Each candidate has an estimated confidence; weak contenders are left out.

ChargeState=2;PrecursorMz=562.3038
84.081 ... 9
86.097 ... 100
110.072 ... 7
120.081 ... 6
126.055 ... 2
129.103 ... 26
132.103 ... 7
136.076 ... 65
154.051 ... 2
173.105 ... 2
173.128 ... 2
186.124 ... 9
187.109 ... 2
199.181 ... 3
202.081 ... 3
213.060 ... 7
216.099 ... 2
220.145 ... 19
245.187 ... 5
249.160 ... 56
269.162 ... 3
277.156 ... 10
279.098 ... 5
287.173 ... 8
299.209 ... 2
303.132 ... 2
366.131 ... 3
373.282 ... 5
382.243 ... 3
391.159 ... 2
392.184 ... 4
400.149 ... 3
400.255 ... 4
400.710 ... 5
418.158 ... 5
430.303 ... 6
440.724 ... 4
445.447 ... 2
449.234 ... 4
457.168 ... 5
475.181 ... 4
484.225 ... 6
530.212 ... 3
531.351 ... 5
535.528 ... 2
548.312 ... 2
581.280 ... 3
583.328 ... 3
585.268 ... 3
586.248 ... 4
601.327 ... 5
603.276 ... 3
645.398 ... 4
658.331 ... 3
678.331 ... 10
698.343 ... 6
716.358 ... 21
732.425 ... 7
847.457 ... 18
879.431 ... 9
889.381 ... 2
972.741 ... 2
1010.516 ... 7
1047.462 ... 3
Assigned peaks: 132.10 [y1], 245.19 [y2], 373.28 [y3], 430.30 [y4], 531.35 [y5], 645.40 [y6], 732.43 [y7], 847.46 [y8], 1010.52 [y9], 277.16 [b2], 392.18 [b3], 879.43 [b8], 249.16 [a2], 186.12 [int GK], 202.08 [int SN], 216.10 [int NT], 269.16 [int TGK-H2O], 279.10 [int YD], 287.17 [int TGK], 299.21 [int GKL], 303.13 [int SNT], 366.13 [int YDS], 400.26 [int TGKL], 418.16 [int DSNT], 84.08 [imm. K-NH3], 86.10 [imm. L/I], 136.08 [imm. Y]
Candidate: IYDSNTGKLI
Assignment confidence: confident
Mods: none
Theoretical neutral mass: 1122.5921 Da
Backbone bonds with an ion: 9 of 9
Protein match: RNA polymerase II subunit A C-terminal domain phosphatase (CTDP1, Q9Y5B0)
Species: Homo sapiens
Stretches of unproven order: none

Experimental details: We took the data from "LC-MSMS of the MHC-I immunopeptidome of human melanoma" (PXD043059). The sample is from Homo sapiens. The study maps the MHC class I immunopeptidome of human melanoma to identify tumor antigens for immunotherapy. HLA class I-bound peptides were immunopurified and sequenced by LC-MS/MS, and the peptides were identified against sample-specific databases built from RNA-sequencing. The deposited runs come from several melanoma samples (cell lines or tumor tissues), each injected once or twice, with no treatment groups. Sample conditions: extract: MHC class I immunoprecipitated peptides. Protease treatment was omitted before the peptides were measured. For these measurements the instrument was orbitrap.